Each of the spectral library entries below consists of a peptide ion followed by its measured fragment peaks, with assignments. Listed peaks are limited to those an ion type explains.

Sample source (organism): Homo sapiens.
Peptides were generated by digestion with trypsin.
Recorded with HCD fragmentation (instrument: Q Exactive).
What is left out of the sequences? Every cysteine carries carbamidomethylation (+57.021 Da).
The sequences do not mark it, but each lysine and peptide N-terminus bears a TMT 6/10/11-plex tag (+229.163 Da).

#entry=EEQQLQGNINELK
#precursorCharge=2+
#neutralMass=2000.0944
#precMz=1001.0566
Ion m/z               Relative intensity    Annotation
-----------------------------------------------------------------
230.1708              100                   whole tag
376.2767              53                    y1
744.3725              32                    b4
616.3141              23                    b3
992.5483              22                    p-NH3++
489.3614              21                    y2
359.2135              21                    b1
1016.5999             19                    y7
857.4573              18                    b5
488.2557              18                    b2
985.5176              18                    b6
732.4481              15                    y4
1144.6576             11                    y8
716.3807              10                    a4
1156.5713             10                    b8
331.2183              9                     a1
618.3990              9                     y3
460.2614              8                     a2
1127.6132             8                     y8-NH3
1257.7207             8                     y9
829.4596              7                     a5
959.5589              7                     y6
1625.8253             6                     b12
1269.6544             4                     b9
845.5182              3                     y5
588.3193              3                     a3
1042.5332             3                     b7
1512.7361             3                     b11
714.4310              2                     y4-H2O
968.4899              2                     b6-NH3
600.3911              2                     y3-H2O
941.5676              2                     y6-H2O
Estimated probability: 0.99

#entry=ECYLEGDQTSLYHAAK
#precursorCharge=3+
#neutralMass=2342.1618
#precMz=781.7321
Ion m/z               Relative intensity    Annotation
-----------------------------------------------------------------
230.1709              100                   whole tag
376.2769              68                    y1
110.0718              65                    immonium H
518.3518              59                    y3
447.3142              43                    y2
655.4131              28                    y4
924.4329              25                    b5
795.3922              25                    b4
1096.4851             25                    b7
136.0761              21                    immonium Y
328.2090              18                    y4++
818.4777              17                    y5
682.3102              17                    b3
102.0554              12                    immonium E
101.0715              11                    immonium Q
331.2187              9                     a1
359.2119              9                     b1
430.2858              9                     y2-NH3
981.4497              8                     b6
1394.5997             8                     b10-H2O
519.2452              7                     b2
767.3952              4                     a4
1224.5438             4                     b8
133.0435              4                     immonium C(cam)
Estimated probability: 0.99

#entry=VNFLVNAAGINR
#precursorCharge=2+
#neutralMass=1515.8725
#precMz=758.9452
Ion m/z               Relative intensity    Annotation
-----------------------------------------------------------------
230.1705              100                   whole tag
175.1191              44                    y1
301.2435              19                    a1
1188.6526             18                    y11
329.2389              18                    b1
443.2815              14                    b2
120.0811              13                    immonium F
590.3529              11                    b3
802.5096              10                    b5
562.3581              9                     a3
1342.7886             9                     b11
158.0924              9                     y1-NH3
715.3858              8                     y7
1115.6505             8                     b9
272.1350              8                     y2-NH3
814.4371              7                     y8
987.5818              7                     b7
916.5363              7                     b6
1074.6023             7                     y10
927.5421              6                     y9
112.0877              5                     immonium R-NH3
601.3535              5                     y6
375.2059              4                     NFL internal
1172.6344             4                     y11-NH3 isotope
1058.6128             4                     b8
1171.6329             4                     y11-NH3
289.1645              2                     y2
Estimated probability: 0.99

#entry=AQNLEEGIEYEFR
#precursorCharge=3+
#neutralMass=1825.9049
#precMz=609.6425
Ion m/z               Relative intensity    Annotation
-----------------------------------------------------------------
543.3088              100                   b3
102.0552              46                    immonium E
429.2658              36                    b2
743.3361              35                    y5
322.1873              35                    y2
300.1552              33                    EGI internal
614.2930              32                    y4
656.3931              31                    b4
120.0809              29                    immonium F
913.4412              29                    y7
230.1702              27                    whole tag
785.4355              26                    b5
175.1188              24                    y1
136.0757              24                    immonium Y
971.5016              21                    b7
1042.4821             20                    y8
301.2070              17                    b1
515.3149              16                    a3
187.0714              15                    EG internal
143.1179              13                    GI-CO internal
628.4004              13                    a4
158.0922              11                    y1-NH3
305.1602              11                    y2-NH3
241.0817              9                     EE-H2O internal
1171.5276             8                     y9
725.3204              7                     y5-H2O
757.4415              7                     a5
451.2299              7                     y3
159.0762              7                     EG-CO internal
856.4154              7                     y6
215.1384              7                     LE-CO internal
259.0904              6                     EE internal
243.1328              6                     LE internal
293.1122              6                     EY internal
265.1171              6                     EY-CO internal
101.0713              6                     immonium Q
112.0871              6                     immonium R-NH3
1024.4792             5                     y8-H2O
171.1122              5                     GI internal
273.2115              4                     a1
282.1448              4                     EGI-H2O internal
226.1184              4                     y3++
275.1026              4                     EY-H2O internal
401.2698              3                     a2
1025.4624             3                     y8-NH3
526.2819              3                     b3-NH3
597.2635              3                     y4-NH3
Estimated probability: 0.99

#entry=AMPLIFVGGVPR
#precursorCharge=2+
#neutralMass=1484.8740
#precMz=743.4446
Ion m/z               Relative intensity    Annotation
-----------------------------------------------------------------
230.1706              100                   whole tag
301.2078              50                    b1
1054.6429             45                    y10
120.0811              42                    immonium F
432.2485              34                    b2
273.2126              21                    a1
755.4704              21                    b5
255.1456              21                    y2-NH3
642.3839              18                    b4
175.1191              15                    y1
1185.6876             15                    y11
272.1718              15                    y2
404.2535              13                    a2
902.5339              12                    b6
731.4244              11                    y7
1115.6476             8                     b9
844.4995              6                     y8
211.1440              6                     PL internal
485.2852              6                     y5
183.1497              5                     PL-CO internal
112.0873              5                     immonium R-NH3
727.4752              5                     a5
324.2287              5                     PLI internal
614.3902              5                     a4
158.0927              5                     y1-NH3
957.5765              5                     y9
584.3547              4                     y6
342.1857              4                     MPL internal
1058.6136             4                     b8
197.1290              4                     VP internal
471.2978              4                     PLIF internal
1214.7245             4                     b10
529.3024              2                     b3
1037.6144             2                     y10-NH3
Estimated probability: 0.99